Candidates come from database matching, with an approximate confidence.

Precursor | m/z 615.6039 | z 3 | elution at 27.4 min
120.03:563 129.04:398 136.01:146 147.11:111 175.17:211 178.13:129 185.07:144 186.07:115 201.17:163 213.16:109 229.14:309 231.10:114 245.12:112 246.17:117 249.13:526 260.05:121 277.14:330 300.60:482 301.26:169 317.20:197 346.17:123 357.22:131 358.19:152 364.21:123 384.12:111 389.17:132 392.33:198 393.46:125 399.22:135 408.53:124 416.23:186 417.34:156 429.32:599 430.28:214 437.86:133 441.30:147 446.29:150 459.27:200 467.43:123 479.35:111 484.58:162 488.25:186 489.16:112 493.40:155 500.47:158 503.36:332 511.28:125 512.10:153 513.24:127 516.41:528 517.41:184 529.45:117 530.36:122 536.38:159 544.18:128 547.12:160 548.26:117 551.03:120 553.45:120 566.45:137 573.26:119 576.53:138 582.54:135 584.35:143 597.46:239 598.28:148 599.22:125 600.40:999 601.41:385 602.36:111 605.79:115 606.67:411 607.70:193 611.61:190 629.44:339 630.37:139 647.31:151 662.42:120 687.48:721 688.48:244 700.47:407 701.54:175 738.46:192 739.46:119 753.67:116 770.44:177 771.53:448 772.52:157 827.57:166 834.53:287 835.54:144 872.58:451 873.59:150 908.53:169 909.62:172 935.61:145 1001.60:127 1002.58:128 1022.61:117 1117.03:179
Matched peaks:
mz,ion
175.17,y1
246.17,y2
317.20,y3
416.23,y4
503.36,y5
600.40,y6
687.48,y7
834.53,y8
1022.61,y10
277.14,b2
364.21,b3
229.14,y2-NH3
346.17,b3-H2O
647.31,b6-H2O
249.13,a2
120.03,F immonium
601.41,y6 isotope
688.48,y7 isotope
835.54,y8 isotope
Proposed peptides:
1. FESGDEGTSTM[+15.9949]SPSVAAR (0.99)
Modified residues: oxidation on M11; Calculated mass: 1843.7894 Da; Precursor mass error: +0.2 ppm; Intensity explained: 30%; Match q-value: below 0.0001; Protein match: Toxofilin (TGME49_214080, S8G4J8); Order taken from the database: F1-E2, G4-T8, S9-T10

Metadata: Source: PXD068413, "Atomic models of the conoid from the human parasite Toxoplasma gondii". The sample derives from Toxoplasma gondii. Peptides were produced with trypsin as the protease. Acquired on Orbitrap Eclipse. Expect fragment mass errors of up to 0.5 m/z.